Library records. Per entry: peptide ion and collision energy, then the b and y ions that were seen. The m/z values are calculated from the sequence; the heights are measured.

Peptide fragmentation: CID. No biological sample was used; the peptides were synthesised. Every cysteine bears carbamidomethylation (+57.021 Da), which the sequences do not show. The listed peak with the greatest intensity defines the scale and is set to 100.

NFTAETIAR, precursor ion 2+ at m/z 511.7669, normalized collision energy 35
175.119 = 4.47 [y1] | 246.156 = 6.36 [y2] | 262.119 = 38.50 [b2] | 295.169 = 0.04 [y5 2+]
359.240 = 4.96 [y3] | 363.166 = 10.60 [b3] | 381.211 = 1.73 [y7 2+] | 434.203 = 3.24 [b4]
454.745 = 6.47 [y8 2+] | 460.288 = 10.14 [y4] | 563.246 = 4.36 [b5] | 589.330 = 18.13 [y5]
660.367 = 34.06 [y6] | 664.294 = 2.08 [b6] | 761.415 = 100.00 [y7] | 777.378 = 2.03 [b7]
848.415 = 1.56 [b8] | 908.484 = 0.35 [y8]

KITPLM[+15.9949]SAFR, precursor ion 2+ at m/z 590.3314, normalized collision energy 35
175.119 = 1.44 [y1] | 242.186 = 10.19 [b2] | 277.189 = 0.19 [b5 2+] | 314.150 = 0.29 [y5 2+]
322.187 = 0.93 [y2] | 343.234 = 17.24 [b3] | 370.692 = 1.12 [y6 2+] | 393.224 = 1.86 [y3]
419.218 = 16.59 [y7 2+] | 440.287 = 0.09 [b4] | 469.742 = 24.56 [y8 2+] | 480.257 = 4.64 [y4]
503.276 = 0.12 [b9 2+] | 526.284 = 2.57 [y9 2+] | 553.371 = 1.07 [b5] | 627.292 = 3.24 [y5]
700.406 = 1.35 [b6] | 740.376 = 2.92 [y6] | 787.438 = 0.60 [b7] | 837.429 = 100.00 [y7]
858.475 = 1.31 [b8] | 938.476 = 99.85 [y8] | 1005.544 = 4.24 [b9] | 1051.560 = 46.68 [y9]

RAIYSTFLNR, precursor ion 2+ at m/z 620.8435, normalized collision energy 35
175.119 = 4.37 [y1] | 228.146 = 5.36 [b2] | 289.162 = 5.26 [y2] | 296.166 = 2.74 [b5 2+]
341.230 = 8.47 [b3] | 369.201 = 1.58 [y6 2+] | 402.246 = 9.84 [y3] | 420.224 = 1.22 [b7 2+]
504.293 = 16.82 [b4] | 507.274 = 12.50 [y8 2+] | 549.314 = 12.94 [y4] | 591.325 = 24.65 [b5]
650.362 = 11.03 [y5] | 692.373 = 31.84 [b6] | 737.394 = 30.00 [y6] | 839.441 = 82.86 [b7]
900.457 = 41.72 [y7] | 952.525 = 72.36 [b8] | 1013.541 = 48.02 [y8] | 1066.568 = 73.14 [b9]
1084.579 = 100.00 [y9]

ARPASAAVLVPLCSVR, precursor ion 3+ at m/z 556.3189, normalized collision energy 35
175.119 = 2.40 [y1] | 181.113 = 0.37 [y3 2+] | 228.146 = 0.89 [b2] | 242.137 = 0.38 [b5 2+]
261.129 = 4.86 [y4 2+] | 274.187 = 0.81 [y2] | 313.174 = 2.19 [b7 2+] | 317.671 = 0.68 [y5 2+]
325.198 = 0.37 [b3] | 361.219 = 3.98 [y3] | 362.709 = 8.18 [b8 2+] | 366.197 = 16.27 [y6 2+]
396.235 = 0.86 [b4] | 415.731 = 6.16 [y7 2+] | 419.251 = 41.67 [b9 2+] | 468.785 = 100.00 [b10 2+]
472.273 = 4.62 [y8 2+] | 483.267 = 2.14 [b5] | 517.311 = 3.81 [b11 2+] | 521.250 = 10.89 [y4]
573.853 = 1.91 [b12 2+] | 625.342 = 3.43 [b7] | 634.334 = 2.95 [y5] | 636.361 = 1.15 [y12 2+]
653.869 = 11.30 [b13 2+] | 697.385 = 3.67 [b14 2+] | 720.406 = 3.09 [y14 2+] | 724.410 = 8.39 [b8]
731.387 = 67.04 [y6] | 746.919 = 0.97 [b15 2+] | 798.456 = 0.75 [y15 2+] | 830.455 = 9.28 [y7]
837.494 = 9.78 [b9] | 936.562 = 6.84 [b10] | 943.539 = 2.53 [y8] | 1042.608 = 0.14 [y9]
1146.699 = 0.07 [b12]

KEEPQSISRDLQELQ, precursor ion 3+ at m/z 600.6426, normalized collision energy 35
258.145 = 0.08 [b2] | 260.160 = 1.97 [y2] | 306.653 = 0.03 [b5 2+] | 350.169 = 0.09 [b6 2+]
387.187 = 0.15 [b3] | 389.203 = 1.40 [y3] | 406.711 = 0.13 [b7 2+] | 450.227 = 0.12 [b8 2+]
451.241 = 0.10 [y7 2+] | 494.757 = 0.24 [y8 2+] | 517.262 = 1.48 [y4] | 528.278 = 0.98 [b9 2+]
585.791 = 0.53 [b10 2+] | 612.299 = 0.16 [b5] | 630.346 = 0.16 [y5] | 642.333 = 4.93 [b11 2+]
699.331 = 0.36 [b6] | 706.362 = 7.18 [b12 2+] | 745.373 = 0.37 [y6] | 770.884 = 24.85 [b13 2+]
771.892 = 3.04 [y13 2+] | 812.415 = 0.16 [b7] | 827.426 = 100.00 [b14 2+] | 836.413 = 0.67 [y14 2+]
899.447 = 0.08 [b8] | 901.474 = 0.10 [y7] | 988.506 = 0.38 [y8] | 1055.548 = 0.07 [b9]
1101.590 = 0.02 [y9] | 1170.575 = 0.05 [b10]

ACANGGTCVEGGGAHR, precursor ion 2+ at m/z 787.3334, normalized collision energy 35
232.075 = 7.30 [b2] | 312.178 = 14.54 [y2] | 383.215 = 10.53 [y3] | 417.155 = 9.41 [b4]
440.236 = 24.95 [y4] | 474.177 = 8.64 [b5] | 497.258 = 18.57 [y5] | 522.238 = 6.37 [y10 2+]
531.198 = 4.31 [b6] | 554.279 = 65.77 [y6] | 579.259 = 41.21 [y12 2+] | 671.799 = 80.22 [y14 2+]
683.322 = 100.00 [y7] | 700.278 = 3.67 [b15 2+] | 751.815 = 29.64 [y15 2+] | 782.390 = 10.50 [y8]
891.345 = 6.79 [b9] | 942.421 = 66.99 [y9] | 1020.387 = 8.79 [b10] | 1043.469 = 22.27 [y10]
1100.490 = 35.62 [y11] | 1157.512 = 81.64 [y12] | 1262.489 = 15.78 [b14] | 1271.555 = 30.83 [y13]
1342.592 = 30.71 [y14] | 1399.548 = 30.57 [b15]

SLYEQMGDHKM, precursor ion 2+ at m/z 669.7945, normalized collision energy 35
201.123 = 6.56 [b2] | 278.153 = 12.35 [y2] | 294.134 = 5.35 [y5 2+] | 364.187 = 8.59 [b3]
415.212 = 26.83 [y3] | 488.205 = 4.37 [y8 2+] | 493.229 = 14.04 [b4] | 530.239 = 6.90 [y4]
531.221 = 3.13 [b9 2+] | 569.736 = 100.00 [y9 2+] | 587.261 = 43.09 [y5] | 595.269 = 19.27 [b10 2+]
621.288 = 9.40 [b5] | 626.278 = 14.16 [y10 2+] | 718.301 = 23.51 [y6] | 752.328 = 10.44 [b6]
809.350 = 3.99 [b7] | 846.360 = 14.47 [y7] | 924.377 = 9.07 [b8] | 975.402 = 24.27 [y8]
1061.436 = 12.77 [b9] | 1138.466 = 17.76 [y9] | 1189.531 = 1.30 [b10]

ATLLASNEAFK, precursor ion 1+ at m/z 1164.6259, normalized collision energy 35
365.218 = 12.76 [y3] | 399.260 = 9.91 [b4] | 470.297 = 16.94 [b5] | 494.261 = 30.54 [y4]
557.329 = 8.98 [b6] | 608.304 = 47.66 [y5] | 671.372 = 8.44 [b7] | 695.336 = 100.00 [y6]
766.373 = 85.45 [y7] | 800.415 = 59.08 [b8] | 871.452 = 34.45 [b9] | 879.457 = 50.49 [y8]
992.541 = 33.20 [y9] | 1018.520 = 27.42 [b10] | 1093.589 = 6.98 [y10]

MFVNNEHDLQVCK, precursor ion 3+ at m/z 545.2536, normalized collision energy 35
279.116 = 7.42 [b2] | 307.143 = 1.33 [y2] | 324.181 = 0.18 [y5 2+] | 378.185 = 1.73 [b3]
406.212 = 1.78 [y3] | 436.690 = 1.06 [b7 2+] | 450.224 = 0.93 [y7 2+] | 492.228 = 0.63 [b4]
494.203 = 1.57 [b8 2+] | 514.745 = 2.60 [y8 2+] | 550.745 = 0.18 [b9 2+] | 571.767 = 2.73 [y9 2+]
606.270 = 1.00 [b5] | 614.774 = 1.12 [b10 2+] | 628.788 = 18.57 [y10 2+] | 647.354 = 1.84 [y5]
664.309 = 0.94 [b11 2+] | 678.322 = 100.00 [y11 2+] | 735.313 = 0.60 [b6] | 744.324 = 1.87 [b12 2+]
751.856 = 62.01 [y12 2+] | 762.381 = 1.14 [y6] | 872.372 = 0.25 [b7] | 899.440 = 0.47 [y7]
987.399 = 0.05 [b8] | 1028.483 = 0.12 [y8] | 1100.483 = 0.04 [b9] | 1142.526 = 0.11 [y9]
1228.542 = 0.04 [b10] | 1256.569 = 0.03 [y10] | 1327.610 = 0.06 [b11]

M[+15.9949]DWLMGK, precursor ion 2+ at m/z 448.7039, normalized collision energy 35
147.113 = 16.42 [y1] | 204.134 = 88.28 [y2] | 263.070 = 31.35 [b2] | 335.175 = 100.00 [y3]
375.186 = 2.27 [y6 2+] | 449.149 = 0.06 [b3] | 562.233 = 46.88 [b4] | 634.338 = 81.35 [y5]
693.273 = 52.20 [b5] | 749.365 = 31.32 [y6] | 750.295 = 17.24 [b6]

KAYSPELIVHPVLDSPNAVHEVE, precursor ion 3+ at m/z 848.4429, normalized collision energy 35
247.129 = 0.91 [y2] | 257.119 = 0.32 [y4 2+] | 342.172 = 0.19 [y6 2+] | 363.203 = 2.42 [b3]
376.171 = 1.82 [y3] | 447.719 = 0.78 [y8 2+] | 450.235 = 3.04 [b4] | 451.753 = 0.79 [b8 2+]
491.235 = 0.49 [y9 2+] | 501.287 = 0.42 [b9 2+] | 513.230 = 32.03 [y4] | 547.287 = 3.78 [b5]
569.816 = 32.54 [b10 2+] | 605.291 = 2.20 [y11 2+] | 612.299 = 5.01 [y5] | 618.343 = 4.20 [b11 2+]
654.825 = 3.59 [y12 2+] | 667.877 = 27.99 [b12 2+] | 676.330 = 8.57 [b6] | 683.336 = 5.04 [y6]
703.352 = 17.93 [y13 2+] | 724.419 = 36.52 [b13 2+] | 771.881 = 7.95 [y14 2+] | 781.932 = 57.69 [b14 2+]
789.414 = 7.93 [b7] | 797.379 = 2.30 [y7] | 821.415 = 9.61 [y15 2+] | 825.448 = 16.75 [b15 2+]
877.957 = 8.13 [y16 2+] | 894.432 = 15.71 [y8] | 902.498 = 12.09 [b8] | 930.996 = 3.56 [b17 2+]
934.499 = 4.72 [y17 2+] | 966.515 = 26.61 [b18 2+] | 981.464 = 37.09 [y9] | 999.021 = 3.22 [y18 2+]
1001.567 = 38.15 [b9] | 1016.049 = 100.00 [b19 2+] | 1047.547 = 42.55 [y19 2+] | 1084.579 = 11.10 [b20 2+]
1091.063 = 18.40 [y20 2+] | 1096.491 = 17.61 [y10] | 1138.625 = 42.61 [b10] | 1149.100 = 2.95 [b21 2+]
1172.595 = 39.17 [y21 2+] | 1198.634 = 7.07 [b22 2+] | 1208.113 = 67.79 [y22 2+] | 1209.575 = 54.58 [y11]
1235.678 = 0.67 [b11] | 1308.643 = 4.89 [y12] | 1334.747 = 0.49 [b12] | 1405.696 = 28.77 [y13]
1447.831 = 0.71 [b13] | 1542.755 = 3.80 [y14] | 1562.858 = 0.20 [b14] | 1641.823 = 0.97 [y15]
1649.890 = 0.30 [b15]